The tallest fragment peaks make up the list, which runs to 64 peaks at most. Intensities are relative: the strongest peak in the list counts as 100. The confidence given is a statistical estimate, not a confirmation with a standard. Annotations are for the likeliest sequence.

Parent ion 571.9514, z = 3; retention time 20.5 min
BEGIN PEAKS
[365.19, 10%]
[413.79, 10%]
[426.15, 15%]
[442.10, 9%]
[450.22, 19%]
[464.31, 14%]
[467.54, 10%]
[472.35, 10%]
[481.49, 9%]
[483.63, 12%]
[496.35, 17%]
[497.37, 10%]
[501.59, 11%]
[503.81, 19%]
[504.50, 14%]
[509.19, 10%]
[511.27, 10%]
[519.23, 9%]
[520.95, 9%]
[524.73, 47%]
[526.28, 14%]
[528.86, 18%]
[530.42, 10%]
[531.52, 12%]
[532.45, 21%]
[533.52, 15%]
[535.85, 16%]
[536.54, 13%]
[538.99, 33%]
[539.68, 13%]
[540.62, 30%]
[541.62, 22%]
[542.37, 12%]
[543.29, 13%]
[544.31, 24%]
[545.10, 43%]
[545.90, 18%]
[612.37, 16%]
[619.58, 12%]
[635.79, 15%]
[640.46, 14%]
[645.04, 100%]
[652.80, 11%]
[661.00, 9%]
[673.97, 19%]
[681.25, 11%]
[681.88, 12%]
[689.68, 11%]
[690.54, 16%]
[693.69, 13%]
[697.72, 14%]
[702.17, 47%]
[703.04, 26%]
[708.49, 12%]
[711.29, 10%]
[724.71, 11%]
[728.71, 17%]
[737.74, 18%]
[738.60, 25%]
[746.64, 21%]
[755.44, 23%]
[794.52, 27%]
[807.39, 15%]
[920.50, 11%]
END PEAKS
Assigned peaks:
  496.35 y4
  794.52 y7 +PSN
  532.45 y9^2+ +RI
  645.04 y11^2+ +PQ
  524.73 y14^3+ +PAD
  426.15 b4
  807.39 b7 +PQR
  920.50 b8 +I
  702.17 b13^2+ or y12^2+
Rank 1: (fo)-NPADPQRIPSNPSHR
Confidence in the match: 80%
Alternatives: something else [20%]
Precursor neutral mass: 1712.832 Da

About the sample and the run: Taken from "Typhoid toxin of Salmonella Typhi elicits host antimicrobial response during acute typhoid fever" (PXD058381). Biological source: Homo sapiens. Conditions of this sample: material: blood plasma, immunodepleted of 14 abundant proteins. The peptides result from digestion with trypsin. The mass spectrometer used was LTQ Orbitrap Elite, with CID as the fragmentation method. Fragment m/z values are accurate only to about 0.5.